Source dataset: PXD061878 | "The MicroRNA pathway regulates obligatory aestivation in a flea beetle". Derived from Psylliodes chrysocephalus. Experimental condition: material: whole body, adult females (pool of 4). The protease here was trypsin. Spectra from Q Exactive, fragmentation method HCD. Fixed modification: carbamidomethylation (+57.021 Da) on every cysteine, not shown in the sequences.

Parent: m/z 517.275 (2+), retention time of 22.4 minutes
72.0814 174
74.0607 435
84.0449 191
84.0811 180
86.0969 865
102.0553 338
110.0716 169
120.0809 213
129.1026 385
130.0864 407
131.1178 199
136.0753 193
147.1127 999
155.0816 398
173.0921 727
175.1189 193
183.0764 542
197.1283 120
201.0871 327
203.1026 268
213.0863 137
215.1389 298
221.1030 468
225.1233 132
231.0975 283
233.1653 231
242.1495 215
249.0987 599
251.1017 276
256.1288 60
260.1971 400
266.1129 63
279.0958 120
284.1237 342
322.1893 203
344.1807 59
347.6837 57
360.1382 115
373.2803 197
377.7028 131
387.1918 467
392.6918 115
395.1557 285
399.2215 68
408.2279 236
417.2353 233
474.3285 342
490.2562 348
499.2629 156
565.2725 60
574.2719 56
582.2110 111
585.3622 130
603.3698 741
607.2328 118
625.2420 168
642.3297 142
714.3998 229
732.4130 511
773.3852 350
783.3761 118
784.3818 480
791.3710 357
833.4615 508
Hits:
#1 EATEETLIK (very strong)
Formula: C44H76N10O18
Explained intensity: 58%
Bonds covered: 7 of 8
Source protein: NodB homology domain-containing protein (PSYICH_LOCUS74, A0A9P0CCV0)
Precursor neutral mass: 1032.535 Da
Explained peaks: immonium T 74.0607 | immonium E-H2O 84.0449 | immonium K-NH3 84.0811 | immonium L/I 86.0969 | a1 102.0553 | y1-H2O 129.1026 | y1-NH3 130.0864 | y1 147.1127 | a2 173.0921 | b2-H2O 183.0764 | internal TL-H2O 197.1283 | b2 201.0871 | internal TE-CO 203.1026 | internal TE-H2O 213.0863 | internal TL 215.1389 | internal TE 231.0975 | y2 260.1971 | b3-H2O 284.1237 | internal ETL 344.1807 | internal TEE 360.1382 | y3 373.2803 | y7-H2O²⁺ 408.2279 | y7²⁺ 417.2353 | y4 474.3285 | y5-H2O 585.3622 | y5 603.3698 | y6-H2O 714.3998 | y6 732.4130 | y7 833.4615